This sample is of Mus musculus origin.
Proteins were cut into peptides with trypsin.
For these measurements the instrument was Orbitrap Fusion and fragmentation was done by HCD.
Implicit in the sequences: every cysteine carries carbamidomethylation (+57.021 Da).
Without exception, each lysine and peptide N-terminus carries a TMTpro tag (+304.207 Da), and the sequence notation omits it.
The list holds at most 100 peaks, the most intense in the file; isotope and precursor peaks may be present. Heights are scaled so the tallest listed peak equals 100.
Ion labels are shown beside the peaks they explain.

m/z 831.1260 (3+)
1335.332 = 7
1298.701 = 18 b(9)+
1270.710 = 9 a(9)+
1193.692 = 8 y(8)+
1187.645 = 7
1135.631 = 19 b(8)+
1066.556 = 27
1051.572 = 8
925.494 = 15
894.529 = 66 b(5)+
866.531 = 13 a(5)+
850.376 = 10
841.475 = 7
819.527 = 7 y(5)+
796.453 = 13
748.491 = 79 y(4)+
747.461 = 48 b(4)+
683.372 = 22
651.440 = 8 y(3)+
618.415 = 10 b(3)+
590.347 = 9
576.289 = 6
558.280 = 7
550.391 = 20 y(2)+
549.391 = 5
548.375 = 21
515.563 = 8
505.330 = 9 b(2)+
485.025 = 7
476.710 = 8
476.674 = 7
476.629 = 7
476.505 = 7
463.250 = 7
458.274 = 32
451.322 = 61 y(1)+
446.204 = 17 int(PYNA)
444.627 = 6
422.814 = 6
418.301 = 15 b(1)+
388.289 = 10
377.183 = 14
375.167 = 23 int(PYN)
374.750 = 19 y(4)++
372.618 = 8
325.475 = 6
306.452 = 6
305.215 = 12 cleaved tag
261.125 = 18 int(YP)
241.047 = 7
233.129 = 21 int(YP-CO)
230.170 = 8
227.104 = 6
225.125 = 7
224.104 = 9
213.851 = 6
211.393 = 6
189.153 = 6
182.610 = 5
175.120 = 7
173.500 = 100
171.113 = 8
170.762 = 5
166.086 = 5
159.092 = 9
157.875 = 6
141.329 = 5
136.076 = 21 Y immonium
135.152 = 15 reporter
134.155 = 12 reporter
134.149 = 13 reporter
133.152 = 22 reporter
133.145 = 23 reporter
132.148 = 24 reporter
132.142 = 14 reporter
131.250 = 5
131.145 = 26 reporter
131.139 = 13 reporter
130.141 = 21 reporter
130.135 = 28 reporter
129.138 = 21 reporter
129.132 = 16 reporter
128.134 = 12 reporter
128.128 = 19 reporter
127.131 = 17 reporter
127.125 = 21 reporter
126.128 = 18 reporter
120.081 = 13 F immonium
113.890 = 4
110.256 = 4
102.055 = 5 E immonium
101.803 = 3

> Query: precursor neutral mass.
Evaluating 3 × (m/z − 1.00728) gives 2490.356 Da.

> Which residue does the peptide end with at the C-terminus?
K, that is, lysine.

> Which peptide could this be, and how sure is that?
LSLEFPSGYPYNAPTVK, 99%